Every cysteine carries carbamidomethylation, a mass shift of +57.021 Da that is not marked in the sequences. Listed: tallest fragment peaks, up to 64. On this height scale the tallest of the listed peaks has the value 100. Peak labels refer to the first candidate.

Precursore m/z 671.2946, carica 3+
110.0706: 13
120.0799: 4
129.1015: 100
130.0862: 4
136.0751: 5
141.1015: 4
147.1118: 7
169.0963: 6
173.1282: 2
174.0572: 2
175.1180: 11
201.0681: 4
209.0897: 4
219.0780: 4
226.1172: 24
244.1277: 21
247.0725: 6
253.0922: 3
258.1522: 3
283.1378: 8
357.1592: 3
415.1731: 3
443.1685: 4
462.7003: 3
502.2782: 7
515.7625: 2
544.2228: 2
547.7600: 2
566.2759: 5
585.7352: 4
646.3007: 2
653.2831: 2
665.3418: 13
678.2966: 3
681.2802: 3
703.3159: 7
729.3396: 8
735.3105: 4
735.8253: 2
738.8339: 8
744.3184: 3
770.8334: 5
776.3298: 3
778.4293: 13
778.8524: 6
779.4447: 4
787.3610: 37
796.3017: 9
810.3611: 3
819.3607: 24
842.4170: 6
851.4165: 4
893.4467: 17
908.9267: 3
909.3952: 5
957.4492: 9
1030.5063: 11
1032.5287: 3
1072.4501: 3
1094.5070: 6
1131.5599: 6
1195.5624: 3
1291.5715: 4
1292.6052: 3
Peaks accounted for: 110.07 immonium H, 136.08 immonium Y, 175.12 y1, 219.08 a2, 247.07 b2, 283.14 int(PAN), 357.16 b3-H2O, 443.17 int(PANC), 502.28 y4-CH4SO, 547.76 y8 2+, 566.28 y4, 585.74 b10 2+, 646.30 y10-CH4SO 2+, 665.34 y5-CH4SO, 678.30 y10 2+, 703.32 y11-CH4SO 2+, 729.34 y5, 735.31 y11 2+, 738.83 y12-CH4SO 2+, 770.83 y12 2+, 778.43 y6-CH4SO, 787.36 y13-CH4SO 2+, 810.36 y13-H2O 2+, 819.36 y13 2+, 842.42 y6, 893.45 y7-CH4SO, 957.45 y7, 1030.51 y8-CH4SO, 1094.51 y8, 1131.56 y9-CH4SO, 1195.56 y9
Assignment: MDKPANCTHDLYMIM[Oxidation]R, 0.55; or MDKPANCTHDLYM[Oxidation]IMR, 0.45
Positional isomers that this scan does not fully resolve.
Species: Homo sapiens

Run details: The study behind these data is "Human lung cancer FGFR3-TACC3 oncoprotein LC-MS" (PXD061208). The sample is from Homo sapiens. Sample details: strain: A549; material: cell lysate immunoprecipitate; extract: anti-FLAG immunoprecipitation. Proteins were digested with trypsin. Instrument: Orbitrap Exploris 480; fragmentation: HCD.